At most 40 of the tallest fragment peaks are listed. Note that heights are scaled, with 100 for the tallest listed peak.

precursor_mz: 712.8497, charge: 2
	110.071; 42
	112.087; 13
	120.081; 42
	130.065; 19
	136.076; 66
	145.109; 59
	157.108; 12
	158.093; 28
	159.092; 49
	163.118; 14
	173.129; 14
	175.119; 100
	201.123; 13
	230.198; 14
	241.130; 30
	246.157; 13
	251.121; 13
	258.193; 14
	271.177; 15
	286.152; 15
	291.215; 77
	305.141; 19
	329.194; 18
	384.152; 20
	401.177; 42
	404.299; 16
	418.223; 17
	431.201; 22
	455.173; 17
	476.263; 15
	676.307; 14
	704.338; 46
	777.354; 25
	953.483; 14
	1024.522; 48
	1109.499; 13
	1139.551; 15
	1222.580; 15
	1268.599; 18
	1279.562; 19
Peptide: REDAGFTWSSLR, probability 99%
Modifications: none
Molecular formula: C62H93N19O20
Calculated mass: 1423.6844 Da
Precursor error: +0.3 ppm
Intensity explained: 51%
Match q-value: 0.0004
Protein: Lactotransferrin (Ltf, P08071)
Protein positions: 459-470
Neutral mass: 1423.685 Da
Fragment assignments:
ion	m/z
y1	175.12
Imm-W	159.09
y9	1024.52
prec-NH3^2	704.34
Imm-F	120.08
b3	401.18
y1-NH3	158.09
b7	777.35
b3-NH3	384.15
y11	1268.60
y10	1139.55
y2-NH3	271.18
b2	286.15
int SL-CO	173.13
y8	953.48
b6	676.31
Imm-R-NH3	112.09
int SL	201.12
y1-H2O	157.11

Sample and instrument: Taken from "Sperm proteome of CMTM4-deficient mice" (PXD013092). Sampled organism(s): Mus musculus. Sample conditions: material: sperm; itraq mix: Cmtm4 knockout and wild type. Enzyme: trypsin. For these measurements the instrument was Q Exactive.